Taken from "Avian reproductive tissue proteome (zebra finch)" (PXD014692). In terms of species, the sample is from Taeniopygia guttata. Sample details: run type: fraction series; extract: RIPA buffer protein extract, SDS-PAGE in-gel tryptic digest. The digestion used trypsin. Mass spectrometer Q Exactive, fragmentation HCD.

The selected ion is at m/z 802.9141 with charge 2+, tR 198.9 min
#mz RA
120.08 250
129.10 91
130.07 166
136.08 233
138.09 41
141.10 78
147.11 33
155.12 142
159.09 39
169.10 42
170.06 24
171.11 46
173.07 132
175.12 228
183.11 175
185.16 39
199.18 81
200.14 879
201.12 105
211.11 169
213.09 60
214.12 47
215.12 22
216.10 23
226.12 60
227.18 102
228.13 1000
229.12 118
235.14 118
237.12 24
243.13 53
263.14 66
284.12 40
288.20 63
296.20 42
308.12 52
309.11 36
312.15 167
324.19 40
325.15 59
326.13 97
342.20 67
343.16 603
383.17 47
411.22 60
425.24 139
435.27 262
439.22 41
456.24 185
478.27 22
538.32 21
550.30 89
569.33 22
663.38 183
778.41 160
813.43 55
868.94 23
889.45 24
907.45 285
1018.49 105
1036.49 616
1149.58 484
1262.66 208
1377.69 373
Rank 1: NLDLLEEDLDFLR [high, 99%]
Modified residues: none
Calculated mass: 1603.8094 Da
Intensity explained: 71%
Backbone bonds with an ion: 11 of 12
Species: Taeniopygia guttata
Measured neutral mass: 1603.814 Da
Order not fixed by the main ion series: N1-L2
Peak annotations: 228.13 b2+, 200.14 a2+, 1036.49 y8+, 343.16 b3+, 1149.58 y9+, 1377.69 y11+, 907.45 y7+, 435.27 y3+, 120.08 imm. F, 175.12 y1+, 1262.66 y10+, 456.24 b4+, 663.38 y5+, 211.11 b2-NH3+, 778.41 y6+, 1018.49 y8-H2O+, 227.18 internal LL, 326.13 b3-NH3+, 550.30 y4+, 199.18 internal LL-CO, 342.20 internal LDL, 288.20 y2+, 325.15 b3-H2O+, 243.13 internal LE, 439.22 b4-NH3+, 889.45 y7-H2O+, 569.33 b5+